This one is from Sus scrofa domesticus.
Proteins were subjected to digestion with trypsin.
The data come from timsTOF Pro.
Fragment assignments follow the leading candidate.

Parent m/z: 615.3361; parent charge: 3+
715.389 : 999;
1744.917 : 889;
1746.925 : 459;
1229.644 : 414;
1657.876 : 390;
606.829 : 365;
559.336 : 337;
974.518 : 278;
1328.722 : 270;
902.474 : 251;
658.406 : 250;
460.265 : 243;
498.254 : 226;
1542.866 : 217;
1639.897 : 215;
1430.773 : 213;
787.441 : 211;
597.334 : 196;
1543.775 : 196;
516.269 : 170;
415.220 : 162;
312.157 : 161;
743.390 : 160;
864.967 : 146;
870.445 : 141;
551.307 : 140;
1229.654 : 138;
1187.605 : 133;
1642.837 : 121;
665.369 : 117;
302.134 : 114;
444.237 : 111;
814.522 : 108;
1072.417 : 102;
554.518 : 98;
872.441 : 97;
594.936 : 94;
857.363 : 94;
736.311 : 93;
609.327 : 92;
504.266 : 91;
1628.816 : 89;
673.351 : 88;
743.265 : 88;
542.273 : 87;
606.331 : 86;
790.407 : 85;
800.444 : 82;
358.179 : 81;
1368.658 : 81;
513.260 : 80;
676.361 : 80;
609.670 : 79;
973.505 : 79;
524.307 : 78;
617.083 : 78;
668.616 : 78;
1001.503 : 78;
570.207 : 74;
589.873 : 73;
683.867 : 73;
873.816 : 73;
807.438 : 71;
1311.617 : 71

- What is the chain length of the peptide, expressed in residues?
  It contains 16 residues.

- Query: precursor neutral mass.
  (m/z − 1.00728) × 3 = 1842.986 Da.

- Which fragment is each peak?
  y3 460.265
y4 559.336
y5 658.406
y6 787.441
y7 902.474
y8 973.505
y9 2+ 551.307
y10 1229.654
y11 1328.722
y12 2+ 715.389
y13 1542.866
y14 1657.876
y15 1744.917
b3 302.134
b4 415.220
b5 516.269
b7 743.390
y10-H2O 2+ 606.331
y10-NH3 2+ 606.829
y14-H2O 1639.897
b5-H2O 498.254
b6-H2O 597.334
b13-H2O 2+ 683.867
parent-H2O 3+ 609.327
parent-NH3 3+ 609.670

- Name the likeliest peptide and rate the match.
  1. VSDLTVQKADEVVWVR (firm)

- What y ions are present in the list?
  y3, y4, y5, y6, y7, y8, y9, y10, y11, y12, y13, y14 and y15.

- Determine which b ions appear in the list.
  b3, b4, b5 and b7.

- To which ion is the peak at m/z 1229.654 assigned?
  At m/z 1229.654: y10, corresponding to the last 10 residues (QKADEVVWVR), charge 1+.